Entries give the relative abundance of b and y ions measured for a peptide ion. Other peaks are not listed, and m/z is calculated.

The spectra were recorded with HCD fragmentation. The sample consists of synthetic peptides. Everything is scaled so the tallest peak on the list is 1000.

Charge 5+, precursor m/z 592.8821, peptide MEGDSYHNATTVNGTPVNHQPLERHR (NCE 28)
691.874; 1000 = y11 2+
461.585; 367 = y11 3+
827.930; 220 = y14 2+
261.090; 148 = b2
770.908; 133 = y13 2+
643.347; 78 = y10 2+
175.119; 52 = y1
552.289; 40 = y14 3+
742.397; 38 = y12 2+
495.267; 33 = y12 3+
468.262; 29 = y7 2+
536.792; 23 = y8 2+
927.988; 21 = y16 2+
877.464; 19 = y15 2+
604.238; 15 = b11 2+
514.275; 13 = y13 3+

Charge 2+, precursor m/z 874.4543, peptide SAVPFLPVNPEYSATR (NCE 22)
745.886; 1000 = y13 2+
1133.559; 426 = y10
615.350; 261 = b6
1490.764; 65 = y13
795.420; 64 = y14 2+
258.145; 50 = b3
823.394; 47 = y7
623.825; 35 = y11 2+
502.266; 30 = b5
1246.643; 29 = y11
567.283; 23 = y10 2+
937.437; 22 = y8
159.076; 19 = b2
1393.711; 12 = y12
355.198; 12 = b4
434.236; 10 = y4
925.514; 8 = b9
1036.506; 8 = y9
811.471; 8 = b8
712.403; 4 = b7
276.167; 3 = y2
175.119; 3 = y1
1314.673; 2 = b12
347.204; 2 = y3
697.359; 1 = y12 2+

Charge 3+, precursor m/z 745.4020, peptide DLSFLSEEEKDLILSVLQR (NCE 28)
602.362; 1000 = y5
1003.544; 595 = y17 2+
715.446; 587 = y6
515.330; 557 = y4
829.952; 439 = y14 2+
229.118; 382 = b2
886.494; 316 = y15 2+
175.119; 296 = y1
416.262; 295 = y3
960.028; 291 = y16 2+
1406.669; 184 = b12
828.530; 177 = y7
703.838; 171 = b12 2+
647.296; 167 = b11 2+
1293.584; 153 = b11
760.380; 122 = b13 2+
316.150; 117 = b3
358.227; 112 = y6 2+
303.178; 76 = y2

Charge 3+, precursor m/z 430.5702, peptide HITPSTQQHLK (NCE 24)
520.280; 1000 = y9 2+
352.198; 839 = b3
653.373; 769 = y5
251.150; 723 = b2
525.314; 723 = y4
515.757; 707 = b9 2+
536.283; 674 = b5
469.756; 650 = y8 2+
754.421; 504 = y6
572.299; 435 = b10 2+
147.113; 429 = y1
260.197; 393 = y2
377.714; 391 = y6 2+
397.256; 351 = y3
637.330; 258 = b6
576.822; 197 = y10 2+
841.453; 176 = y7
893.448; 167 = b8
327.190; 123 = y5 2+
938.505; 109 = y8
765.389; 98 = b7
268.645; 75 = b5 2+
383.198; 47 = b7 2+
225.129; 42 = b4 2+
447.227; 32 = b8 2+
263.161; 25 = y4 2+

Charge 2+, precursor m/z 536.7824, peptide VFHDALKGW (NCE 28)
413.714; 1000 = y7 2+
487.248; 264 = y8 2+
826.421; 230 = y7
262.119; 178 = y2
689.362; 177 = y6
205.097; 156 = y1
384.203; 149 = b3
683.351; 130 = b6
390.214; 95 = y3
570.267; 88 = b5
574.335; 63 = y5
499.230; 54 = b4
811.446; 52 = b7
868.468; 49 = b8
247.144; 47 = b2
503.298; 37 = y4
434.737; 34 = b8 2+
973.489; 21 = y8
406.227; 14 = b7 2+